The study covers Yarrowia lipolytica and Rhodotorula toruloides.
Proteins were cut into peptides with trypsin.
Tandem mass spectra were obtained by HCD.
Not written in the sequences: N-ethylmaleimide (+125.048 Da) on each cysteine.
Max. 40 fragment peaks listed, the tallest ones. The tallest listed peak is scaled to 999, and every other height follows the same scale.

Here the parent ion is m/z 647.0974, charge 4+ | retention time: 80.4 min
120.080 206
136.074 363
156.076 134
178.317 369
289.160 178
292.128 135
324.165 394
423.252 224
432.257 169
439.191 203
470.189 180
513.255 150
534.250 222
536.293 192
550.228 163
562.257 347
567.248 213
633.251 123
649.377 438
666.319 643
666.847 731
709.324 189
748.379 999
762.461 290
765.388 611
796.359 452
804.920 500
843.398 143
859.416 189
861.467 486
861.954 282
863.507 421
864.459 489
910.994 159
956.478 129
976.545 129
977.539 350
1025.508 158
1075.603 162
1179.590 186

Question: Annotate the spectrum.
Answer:
  748.379 b12^2+
  666.847 b11^2+
  666.319 y6
  765.388 y7
  804.920 b13^2+
  864.459 y8
  861.467 b14^2+
  649.377 b5
  863.507 b7
  324.165 y3
  136.074 imm. Y
  977.539 y9
  762.461 b6
  423.252 b7-H2O^2+
  567.248 y5
  439.191 y4
  536.293 b4
  470.189 int(PDEQ)
  432.257 b7^2+
  550.228 y5-NH3
  910.994 b15^2+
  292.128 int(QY)
  156.076 y1
  633.251 int(PDEQY)

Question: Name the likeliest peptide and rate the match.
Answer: RHELIITPDEQYILVVVQDPAH (confidence 99%)

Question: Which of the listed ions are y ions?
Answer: y1, y3, y4, y5, y6, y7, y8 and y9.

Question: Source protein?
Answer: Roadblock/LAMTOR2 domain-containing protein (AAT19DRAFT_15050, A0A2T0A9J7, Rhodotorula toruloides), residues 120 to 141; it is shared, with other genes numbering 1.